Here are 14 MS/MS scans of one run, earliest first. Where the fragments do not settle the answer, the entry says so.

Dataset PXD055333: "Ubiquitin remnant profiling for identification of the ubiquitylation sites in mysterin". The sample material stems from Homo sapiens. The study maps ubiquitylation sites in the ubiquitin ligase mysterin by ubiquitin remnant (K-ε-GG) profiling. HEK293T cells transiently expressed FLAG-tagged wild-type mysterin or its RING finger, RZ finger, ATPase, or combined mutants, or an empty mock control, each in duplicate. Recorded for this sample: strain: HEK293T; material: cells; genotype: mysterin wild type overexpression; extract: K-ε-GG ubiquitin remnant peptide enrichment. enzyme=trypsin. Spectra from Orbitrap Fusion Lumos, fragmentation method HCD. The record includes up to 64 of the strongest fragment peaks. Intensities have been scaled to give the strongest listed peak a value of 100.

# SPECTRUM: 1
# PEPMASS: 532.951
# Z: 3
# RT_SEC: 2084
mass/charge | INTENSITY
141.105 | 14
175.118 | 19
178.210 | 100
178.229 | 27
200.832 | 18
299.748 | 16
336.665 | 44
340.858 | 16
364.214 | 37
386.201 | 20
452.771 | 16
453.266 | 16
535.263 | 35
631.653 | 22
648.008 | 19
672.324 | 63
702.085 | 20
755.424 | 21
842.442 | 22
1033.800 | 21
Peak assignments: y1 = 175.12, y4 = 535.26, y5 = 672.32, y5++ = 336.67, y6++ = 386.20, y7 = 842.44, b5 = 755.42
Best hit: RNEK(gg)IAVHC(cam)TVR
Confidence: 0.90
Mods: a diglycine remnant of ubiquitin on K4 and carbamidomethylation on C9
Elemental formula: C65H113N25O20S
Matched intensity: 39%
Precursor neutral mass: 1595.831 Da

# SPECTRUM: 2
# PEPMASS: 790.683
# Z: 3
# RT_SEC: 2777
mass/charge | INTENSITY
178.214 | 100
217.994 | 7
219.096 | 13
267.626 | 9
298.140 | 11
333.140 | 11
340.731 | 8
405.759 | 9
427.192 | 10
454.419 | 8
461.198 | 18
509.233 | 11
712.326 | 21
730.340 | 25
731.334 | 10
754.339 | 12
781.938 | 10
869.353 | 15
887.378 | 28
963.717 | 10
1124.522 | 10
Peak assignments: y2 = 219.10, y4 = 333.14, y5 = 461.20, y9 = 887.38, b6 = 730.34, b10 = 1124.52, y9-H2O = 869.35, b6-H2O = 712.33, PAE internal = 298.14, PPAEN internal = 509.23
Best hit: ETK(gg)AADPPAENSSAPEAEQGGAE
Confidence: 0.90
Mods: a diglycine remnant of ubiquitin on K3
Elemental formula: C95H148N28O43
Matched intensity: 46%
Precursor neutral mass: 2369.027 Da

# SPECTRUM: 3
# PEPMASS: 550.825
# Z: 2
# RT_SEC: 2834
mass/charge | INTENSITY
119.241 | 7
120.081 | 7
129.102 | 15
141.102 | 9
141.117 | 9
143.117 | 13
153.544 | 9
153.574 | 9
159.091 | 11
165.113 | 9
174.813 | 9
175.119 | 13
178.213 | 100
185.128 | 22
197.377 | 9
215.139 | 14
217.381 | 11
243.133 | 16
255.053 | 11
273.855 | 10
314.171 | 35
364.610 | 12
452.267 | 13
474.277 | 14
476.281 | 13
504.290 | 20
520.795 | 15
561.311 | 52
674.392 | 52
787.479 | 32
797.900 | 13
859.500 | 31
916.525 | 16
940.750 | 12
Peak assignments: y1 = 175.12, y3 = 474.28, y4 = 561.31, y5 = 674.39, y6 = 787.48, y7 = 916.53, b2 = 185.13, b3 = 314.17
Best hit: LAELLSGK(gg)R
Confidence: 0.99
Mods: a diglycine remnant of ubiquitin on K8
Elemental formula: C47H85N15O15
Matched intensity: 37%
Precursor neutral mass: 1099.635 Da

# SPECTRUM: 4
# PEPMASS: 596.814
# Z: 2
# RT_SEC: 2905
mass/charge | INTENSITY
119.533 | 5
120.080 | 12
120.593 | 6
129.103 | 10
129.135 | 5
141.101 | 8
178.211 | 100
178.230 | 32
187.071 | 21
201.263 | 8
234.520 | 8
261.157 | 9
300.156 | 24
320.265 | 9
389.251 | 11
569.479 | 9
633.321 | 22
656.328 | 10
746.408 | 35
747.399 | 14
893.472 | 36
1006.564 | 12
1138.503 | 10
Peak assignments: y2 = 389.25, y4 = 633.32, y5 = 746.41, y6 = 893.47, y7 = 1006.56, b2 = 187.07, b3 = 300.16, y1-H2O = 129.10, imm F = 120.08
Best hit: GEIFLDEK(gg)K
Confidence: 0.80
Runners-up: GEIFLDEKK(gg), 0.20
Same sequence; the site is what is uncertain.
Precursor neutral mass: 1191.613 Da

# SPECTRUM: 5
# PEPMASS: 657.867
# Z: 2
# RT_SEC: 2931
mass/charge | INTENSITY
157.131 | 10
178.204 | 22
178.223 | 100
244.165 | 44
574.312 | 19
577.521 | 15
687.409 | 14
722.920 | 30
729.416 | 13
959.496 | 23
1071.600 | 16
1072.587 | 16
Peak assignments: y2 = 244.17, y7 = 729.42, y9 = 959.50, y10 = 1072.59
Best hit: K(gg)LTELGTVDPK
Confidence: 0.90
Mods: a diglycine remnant of ubiquitin on K1
Elemental formula: C57H99N15O20
Matched intensity: 30%
Precursor neutral mass: 1313.719 Da

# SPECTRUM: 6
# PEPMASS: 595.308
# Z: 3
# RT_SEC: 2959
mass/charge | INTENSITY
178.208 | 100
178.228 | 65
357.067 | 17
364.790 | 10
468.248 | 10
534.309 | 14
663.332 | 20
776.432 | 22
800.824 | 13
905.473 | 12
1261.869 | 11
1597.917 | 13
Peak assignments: y4 = 534.31, y6 = 776.43, y7 = 905.47
Best hit: GNTK(gg)HNIEIEYVPR
Confidence: 0.60
Runners-up: anything else, 0.40
Precursor neutral mass: 1782.902 Da

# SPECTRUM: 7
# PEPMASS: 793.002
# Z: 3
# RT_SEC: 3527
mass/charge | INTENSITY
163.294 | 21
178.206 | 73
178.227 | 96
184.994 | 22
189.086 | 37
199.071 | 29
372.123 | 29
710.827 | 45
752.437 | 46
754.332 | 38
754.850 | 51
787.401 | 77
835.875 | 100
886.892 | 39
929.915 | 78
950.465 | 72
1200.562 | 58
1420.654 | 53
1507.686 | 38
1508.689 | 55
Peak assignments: y6 = 787.40, y7 = 950.47, y9 = 1200.56, y11 = 1420.65, y11++ = 710.83, y12 = 1507.69, y12++ = 754.33, y13++ = 835.88, y15++ = 929.92, b3-H2O = 372.12, ST internal = 189.09, y12 13C = 1508.69
Best hit: (ac)-MDTESTYSGYSYYSSHSK(gg)K
Confidence: 0.90
Mods: acetylation on the N-terminus and a diglycine remnant of ubiquitin on K18
Elemental formula: C102H145N25O39S
Matched intensity: 64%
Precursor neutral mass: 2375.984 Da

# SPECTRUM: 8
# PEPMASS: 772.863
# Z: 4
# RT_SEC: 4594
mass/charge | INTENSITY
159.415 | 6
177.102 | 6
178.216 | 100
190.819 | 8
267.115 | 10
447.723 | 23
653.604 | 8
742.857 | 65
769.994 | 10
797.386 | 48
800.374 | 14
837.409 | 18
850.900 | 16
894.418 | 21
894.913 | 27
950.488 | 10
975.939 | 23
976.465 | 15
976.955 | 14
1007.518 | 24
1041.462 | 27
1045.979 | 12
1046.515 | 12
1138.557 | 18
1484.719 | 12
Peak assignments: y6 = 837.41, y7 = 950.49, y12 = 1484.72, y12++ = 742.86, y13++ = 800.37, y14++ = 850.90, y16++ = 975.94, y17++ = 1041.46, b5 = 797.39, b6++ = 447.72, b7 = 1007.52, b8 = 1138.56
Best hit: YK(gg)VEYPIMYSTDPENGHIFNC(cam)IQR
Confidence: 0.90
Mods: a diglycine remnant of ubiquitin on K2 and carbamidomethylation on C21
Elemental formula: C137H202N36O42S2
Matched intensity: 54%
Precursor neutral mass: 3087.423 Da

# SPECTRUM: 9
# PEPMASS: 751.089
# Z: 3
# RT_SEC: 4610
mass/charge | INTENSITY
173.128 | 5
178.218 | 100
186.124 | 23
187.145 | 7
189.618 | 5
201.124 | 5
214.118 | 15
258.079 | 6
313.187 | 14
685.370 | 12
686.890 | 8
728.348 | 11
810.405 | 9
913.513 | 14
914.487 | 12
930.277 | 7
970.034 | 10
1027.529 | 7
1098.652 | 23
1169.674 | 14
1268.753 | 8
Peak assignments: y3++ = 187.15, y9 = 1098.65, y10 = 1169.67, y11 = 1268.75, y16++ = 913.51, y17++ = 970.03, b2 = 214.12, b3 = 313.19, a2 = 186.12, VT-CO internal = 173.13, VT internal = 201.12
Best hit: NVVLPTETEVAPAK(gg)DVTLLK
Confidence: 0.85
Runners-up: anything else, 0.15
Mods: a diglycine remnant of ubiquitin on K14
Elemental formula: C100H171N25O33
Matched intensity: 44%
Precursor neutral mass: 2250.245 Da

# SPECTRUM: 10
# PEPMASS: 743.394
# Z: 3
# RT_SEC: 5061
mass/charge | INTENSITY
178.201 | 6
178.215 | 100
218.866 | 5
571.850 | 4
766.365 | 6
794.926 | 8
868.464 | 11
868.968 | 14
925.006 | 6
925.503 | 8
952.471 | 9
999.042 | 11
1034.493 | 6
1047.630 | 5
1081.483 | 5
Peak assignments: y12++ = 794.93, y13++ = 868.46, y14++ = 925.01, y13++ 13C = 868.97, y14++ 13C = 925.50
Best hit: MTFLFANLK(gg)DRDFLVQR
Confidence: 0.60
Runners-up: anything else, 0.40
Precursor neutral mass: 2227.160 Da

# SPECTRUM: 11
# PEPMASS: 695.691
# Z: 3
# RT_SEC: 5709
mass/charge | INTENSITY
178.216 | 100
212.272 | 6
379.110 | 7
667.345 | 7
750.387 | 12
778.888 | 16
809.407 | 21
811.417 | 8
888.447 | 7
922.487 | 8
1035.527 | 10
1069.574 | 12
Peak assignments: y6 = 809.41, y7 = 922.49, y8 = 1069.57, y12++ = 750.39, y13++ = 778.89
Best hit: GASSLLGPEGFFLGK(gg)MGFR
Confidence: 0.90
Mods: a diglycine remnant of ubiquitin on K15
Elemental formula: C95H145N25O26S
Matched intensity: 32%
Precursor neutral mass: 2084.051 Da

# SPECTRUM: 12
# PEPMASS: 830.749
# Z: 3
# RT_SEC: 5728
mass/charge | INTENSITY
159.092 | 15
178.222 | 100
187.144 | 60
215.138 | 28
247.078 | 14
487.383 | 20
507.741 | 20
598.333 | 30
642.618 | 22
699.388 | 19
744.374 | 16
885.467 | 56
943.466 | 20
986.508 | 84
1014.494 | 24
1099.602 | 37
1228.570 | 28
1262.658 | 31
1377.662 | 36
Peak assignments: y4 = 598.33, y5 = 699.39, y6 = 885.47, y7 = 986.51, y8 = 1099.60, y9 = 1262.66, y10 = 1377.66, b2 = 215.14, b7 = 943.47, b8 = 1014.49, b8++ = 507.74, b10 = 1228.57, a2 = 187.14, imm W = 159.09
Best hit: TIENK(gg)QDAVDYLTWTFLYR
Confidence: 0.99
Mods: a diglycine remnant of ubiquitin on K5
Elemental formula: C114H168N28O35
Matched intensity: 74%
Precursor neutral mass: 2489.225 Da

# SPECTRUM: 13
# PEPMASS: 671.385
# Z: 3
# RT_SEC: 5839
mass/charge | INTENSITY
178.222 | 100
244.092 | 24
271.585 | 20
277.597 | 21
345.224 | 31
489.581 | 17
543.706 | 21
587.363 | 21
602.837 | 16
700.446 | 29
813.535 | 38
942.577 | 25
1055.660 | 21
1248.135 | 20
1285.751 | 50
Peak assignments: y3 = 345.22, y4 = 587.36, y5 = 700.45, y6 = 813.54, y7 = 942.58, y8 = 1055.66, y10 = 1285.75, EN internal = 244.09
Best hit: ASVENLLTEIEILK(gg)GIR
Confidence: 0.90
Mods: a diglycine remnant of ubiquitin on K14
Elemental formula: C88H154N24O29
Matched intensity: 53%
Precursor neutral mass: 2011.133 Da

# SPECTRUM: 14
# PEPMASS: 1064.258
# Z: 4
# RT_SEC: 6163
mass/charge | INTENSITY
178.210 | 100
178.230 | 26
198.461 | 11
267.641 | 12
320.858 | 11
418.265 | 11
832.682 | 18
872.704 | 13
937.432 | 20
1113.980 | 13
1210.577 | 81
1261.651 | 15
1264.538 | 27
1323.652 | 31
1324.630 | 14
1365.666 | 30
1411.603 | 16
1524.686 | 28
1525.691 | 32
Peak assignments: y10 = 1210.58, y11 = 1323.65, y22++ = 1365.67, b8 = 937.43, b11 = 1264.54, b12 = 1411.60, b13 = 1524.69, b13 13C = 1525.69
Best hit: KTFESTENPDDFLPSVMTC(cam)VNYLK(gg)LPDYSSIEIMR
Confidence: 0.60
Runners-up: anything else, 0.40
Precursor neutral mass: 4253.003 Da